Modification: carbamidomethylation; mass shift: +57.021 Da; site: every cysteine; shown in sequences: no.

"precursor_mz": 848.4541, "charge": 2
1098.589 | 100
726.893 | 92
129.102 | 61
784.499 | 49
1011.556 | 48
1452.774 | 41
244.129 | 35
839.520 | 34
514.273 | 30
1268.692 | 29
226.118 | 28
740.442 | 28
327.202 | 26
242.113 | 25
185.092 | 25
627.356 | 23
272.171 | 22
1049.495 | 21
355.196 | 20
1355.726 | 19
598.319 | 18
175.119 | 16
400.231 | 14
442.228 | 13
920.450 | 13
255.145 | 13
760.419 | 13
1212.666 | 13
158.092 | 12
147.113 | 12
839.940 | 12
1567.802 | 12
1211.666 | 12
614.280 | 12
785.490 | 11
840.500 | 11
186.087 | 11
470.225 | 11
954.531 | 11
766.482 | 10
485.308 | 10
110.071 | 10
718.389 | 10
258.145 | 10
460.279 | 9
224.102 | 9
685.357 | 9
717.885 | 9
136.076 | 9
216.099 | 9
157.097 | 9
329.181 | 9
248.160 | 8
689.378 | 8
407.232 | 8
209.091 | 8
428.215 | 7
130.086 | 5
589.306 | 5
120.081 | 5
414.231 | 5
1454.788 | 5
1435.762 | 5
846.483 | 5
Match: KDPSGLSGDVLINGAPR [99%]
Molecular formula: C72H122N22O25
Theoretical neutral mass: 1694.8951 Da
Share of listed intensity explained: 66%
Bonds covered: 14 of 16
Source protein: Broad substrate specificity ATP-binding cassette transporter ABCG2 (ABCG2, Q9UNQ0)
Observed mass: 1694.894 Da
Stretches of unproven order: D9-V10, G14-A15
What each peak is: 157.097 internal PS-CO, 158.092 y1-NH3, 175.119 y1, 185.092 internal PS, 224.102 internal PSG-H2O, 226.118 b2-H2O, 242.113 internal PSG, 244.129 b2, 255.145 y2-NH3, 258.145 internal SGL, 272.171 y2, 355.196 internal PSGL, 400.231 y4, 428.215 b4, 442.228 internal PSGLS, 470.225 b10-NH3^2, 514.273 y5, 598.319 b6, 627.356 y6, 685.357 b7, 717.885 y15-H2O^2, 718.389 y15-H2O^2+i, 726.893 y15^2, 740.442 y7, 839.940 p-NH3^2, 954.531 y9, 1011.556 y10, 1098.589 y11, 1211.666 y12, 1212.666 y12+i, 1268.692 y13, 1355.726 y14, 1435.762 y15-NH3, 1452.774 y15, 1567.802 y16

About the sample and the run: Taxonomy: Homo sapiens. Fragmentation by HCD.